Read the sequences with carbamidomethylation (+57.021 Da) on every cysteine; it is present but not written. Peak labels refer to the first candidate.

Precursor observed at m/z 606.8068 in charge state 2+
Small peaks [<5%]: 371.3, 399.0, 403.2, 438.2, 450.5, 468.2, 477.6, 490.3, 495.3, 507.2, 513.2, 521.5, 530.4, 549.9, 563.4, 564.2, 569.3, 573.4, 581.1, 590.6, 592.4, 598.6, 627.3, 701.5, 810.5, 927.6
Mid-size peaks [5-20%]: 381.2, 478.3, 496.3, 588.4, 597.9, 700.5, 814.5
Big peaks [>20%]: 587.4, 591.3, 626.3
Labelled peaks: y(7) at 587.4 | y(8) +I at 700.5 | y(9) +N at 814.5 | b(7) at 513.2 | b(8) +I at 626.3 | b(6)-H2O at 381.2 | b(7)-H2O at 495.3 | b(7)-NH3 at 496.3 | a(6) at 371.3 | prec-H2O++ at 597.9 | y(7) M+1 at 588.4 | b(8) M+1 at 627.3 | y(8) M+1 at 701.5
Putative IDs:
1) GGGGGLNIPSGGGGR	0.99
PTMs: none
Chemical formula: C48H81N19O18
Calculated mass: 1211.6007 Da
Error: -1.4 ppm
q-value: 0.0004
Source protein: Spider silk-constituting element SpiCE-NMi1 (SpiCE-NMi1, A0A8X6WI55)
Protein positions: 406-420
Taxon: Trichonephila clavipes

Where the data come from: Species sampled: Trichonephila clavipes. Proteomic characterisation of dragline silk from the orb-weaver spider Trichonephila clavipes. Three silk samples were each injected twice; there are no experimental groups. Sample details: material: dragline silk. Enzymatic digestion was performed using trypsin. The peptides were measured on LTQ Orbitrap. Fragment tolerance: 0.5 m/z.